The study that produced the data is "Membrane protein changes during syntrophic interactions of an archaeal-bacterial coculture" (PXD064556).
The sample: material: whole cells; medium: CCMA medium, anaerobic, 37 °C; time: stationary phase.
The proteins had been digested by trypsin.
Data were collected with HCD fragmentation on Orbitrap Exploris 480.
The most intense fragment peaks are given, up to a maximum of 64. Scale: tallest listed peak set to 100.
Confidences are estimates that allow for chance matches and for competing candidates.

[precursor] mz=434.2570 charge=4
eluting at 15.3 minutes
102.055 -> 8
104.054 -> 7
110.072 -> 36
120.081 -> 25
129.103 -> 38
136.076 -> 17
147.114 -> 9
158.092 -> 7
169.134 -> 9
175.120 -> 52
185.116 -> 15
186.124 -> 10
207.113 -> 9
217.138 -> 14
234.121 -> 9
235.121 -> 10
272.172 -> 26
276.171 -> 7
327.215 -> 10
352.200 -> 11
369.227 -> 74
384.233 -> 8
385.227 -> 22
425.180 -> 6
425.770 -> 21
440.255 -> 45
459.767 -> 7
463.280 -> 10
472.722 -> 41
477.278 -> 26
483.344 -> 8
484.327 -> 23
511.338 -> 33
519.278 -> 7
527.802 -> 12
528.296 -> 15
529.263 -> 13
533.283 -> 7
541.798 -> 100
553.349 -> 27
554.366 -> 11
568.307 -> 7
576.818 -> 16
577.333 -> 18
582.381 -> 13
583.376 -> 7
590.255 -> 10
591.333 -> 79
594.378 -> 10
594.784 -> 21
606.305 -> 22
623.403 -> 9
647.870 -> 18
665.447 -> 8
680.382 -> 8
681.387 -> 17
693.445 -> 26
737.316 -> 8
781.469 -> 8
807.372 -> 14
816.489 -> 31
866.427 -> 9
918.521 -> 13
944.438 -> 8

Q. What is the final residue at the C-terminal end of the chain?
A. Arginine, R.

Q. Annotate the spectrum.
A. 102.055 -> E immonium | 110.072 -> H immonium | 158.092 -> y1-NH3 | 175.120 -> y1 | 185.116 -> y3++ | 235.121 -> internal PH | 272.172 -> y2 | 327.215 -> b3 | 352.200 -> y3-NH3 | 369.227 -> y3 | 459.767 -> y8++ | 477.278 -> b9++ | 483.344 -> a5 | 511.338 -> b5 | 528.296 -> y9++ | 533.283 -> b10-NH3++ | 541.798 -> b10++ | 553.349 -> y5 | 568.307 -> y10-NH3++ | 576.818 -> y10++ | 582.381 -> b6 | 591.333 -> b11++ | 647.870 -> b12++ | 781.469 -> y7 | 816.489 -> b8 | 918.521 -> y8

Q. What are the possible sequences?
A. RLGLAAPHHEVLAPPR (high)